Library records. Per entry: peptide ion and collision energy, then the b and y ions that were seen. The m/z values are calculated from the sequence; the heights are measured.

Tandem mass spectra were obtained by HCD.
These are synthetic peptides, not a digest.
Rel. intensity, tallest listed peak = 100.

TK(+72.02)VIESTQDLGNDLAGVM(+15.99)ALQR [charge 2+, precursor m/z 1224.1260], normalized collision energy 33
- 175.119 (41) y1
- 302.171 (95) b2
- 303.178 (16) y2
- 401.239 (100) b3
- 487.299 (17) y4
- 514.324 (19) b4
- 634.334 (20) y5
- 790.424 (28) y7
- 861.461 (18) y8
- 1260.636 (38) y12
- 1373.721 (19) y13
- 1488.748 (25) y14

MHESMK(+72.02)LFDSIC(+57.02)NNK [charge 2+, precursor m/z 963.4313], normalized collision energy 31
- 147.113 (8) y1
- 261.156 (16) y2
- 269.107 (100) b2
- 375.199 (11) y3
- 398.149 (48) b3
- 485.181 (18) b4
- 535.229 (1) y4
- 538.749 (1) b8²⁺
- 596.262 (1) b9²⁺
- 616.222 (11) b5
- 639.778 (1) b10²⁺
- 648.313 (1) y5
- 655.824 (1) y10²⁺
- 696.320 (1) b11²⁺
- 764.860 (8) y12²⁺
- 816.338 (20) b6
- 850.372 (1) y7
- 929.422 (16) b7
- 997.441 (1) y8
- 1076.490 (6) b8
- 1191.517 (5) b9
- 1278.549 (3) b10
- 1391.633 (1) b11

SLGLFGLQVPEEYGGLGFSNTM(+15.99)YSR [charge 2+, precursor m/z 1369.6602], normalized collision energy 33
- 175.119 (66) y1
- 258.145 (100) b3
- 371.229 (39) b4
- 425.214 (39) y3
- 1823.791 (89) y16

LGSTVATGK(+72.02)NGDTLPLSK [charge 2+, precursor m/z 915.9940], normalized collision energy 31
- 147.113 (7) y1
- 171.113 (9) b2
- 234.145 (30) y2
- 258.145 (9) b3
- 347.229 (7) y3
- 359.193 (12) b4
- 444.282 (100) y4
- 458.261 (5) b5
- 529.298 (8) b6
- 557.366 (6) y5
- 630.346 (1) b7
- 658.413 (5) y6
- 736.901 (2) y14²⁺
- 773.440 (3) y7
- 830.462 (15) y8
- 944.505 (14) y9
- 1001.526 (1) b10
- 1144.621 (6) y10
- 1201.642 (23) y11
- 1302.690 (22) y12
- 1373.727 (29) y13
- 1387.706 (1) b14
- 1472.796 (2) y14

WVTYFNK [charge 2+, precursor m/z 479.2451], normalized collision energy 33
- 147.113 (100) y1
- 261.156 (94) y2
- 286.155 (20) b2
- 408.224 (83) y3
- 571.287 (19) y4
- 672.335 (71) y5
- 771.404 (39) y6

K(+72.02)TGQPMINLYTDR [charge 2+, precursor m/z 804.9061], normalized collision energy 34
- 175.119 (16) y1
- 290.146 (2) y2
- 302.171 (27) b2
- 359.193 (9) b3
- 391.194 (6) y3
- 391.196 (6) y6²⁺
- 487.251 (9) b4
- 554.257 (9) y4
- 561.784 (4) y9²⁺
- 584.304 (1) b5
- 667.341 (5) y5
- 715.344 (1) b6
- 781.384 (14) y6
- 828.428 (1) b7
- 894.468 (9) y7
- 1025.508 (6) y8
- 1122.561 (100) y9
- 1250.620 (2) y10
- 1307.641 (25) y11
- 1408.689 (7) y12

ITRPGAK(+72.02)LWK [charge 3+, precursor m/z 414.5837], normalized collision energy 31
- 147.113 (16) y1
- 186.124 (1) b3²⁺
- 215.139 (2) b2
- 223.642 (1) y3²⁺
- 298.679 (1) b6²⁺
- 323.700 (1) y4²⁺
- 333.192 (11) y2
- 371.240 (3) b3
- 398.737 (6) b7²⁺
- 436.255 (2) y7²⁺
- 446.276 (6) y3
- 455.279 (3) b8²⁺
- 514.306 (10) y8²⁺
- 525.314 (2) b5
- 564.830 (100) y9²⁺
- 596.352 (1) b6
- 646.392 (2) y4
- 717.429 (1) y5
- 796.468 (9) b7
- 871.504 (6) y7
- 909.552 (1) b8